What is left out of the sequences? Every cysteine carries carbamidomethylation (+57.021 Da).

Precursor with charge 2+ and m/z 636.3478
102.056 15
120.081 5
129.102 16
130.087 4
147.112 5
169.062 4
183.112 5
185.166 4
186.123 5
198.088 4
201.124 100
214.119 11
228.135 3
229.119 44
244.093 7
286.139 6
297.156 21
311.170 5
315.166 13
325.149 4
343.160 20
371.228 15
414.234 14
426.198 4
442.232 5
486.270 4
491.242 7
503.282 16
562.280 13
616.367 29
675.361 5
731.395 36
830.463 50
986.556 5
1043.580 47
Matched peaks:
- 147.11: y1
- 503.28: y4
- 616.37: y5
- 731.40: y6
- 830.46: y7
- 986.56: y9
- 1043.58: y10
- 229.12: b2
- 286.14: b3
- 343.16: b4
- 442.23: b5
- 129.10: y1-H2O
- 130.09: y1-NH3
- 371.23: y3-H2O
- 325.15: b4-H2O
- 201.12: a2
- 315.17: a4
- 414.23: a5
- 214.12: internal-GGV
- 228.14: internal-LN
- 244.09: internal-NT[Formyl]
- 102.06: imm. E
Rank 1: VEGGVVDLNT[Formyl]LK (strong)
PTMs: formylation on T10
Calculated mass: 1270.6769 Da
Matched intensity: 85%
Bonds covered: 8 of 11
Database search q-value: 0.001
Order taken from the database: V1-E2, N9-L11

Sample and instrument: The peptides result from digestion with trypsin. The method of fragmentation was HCD.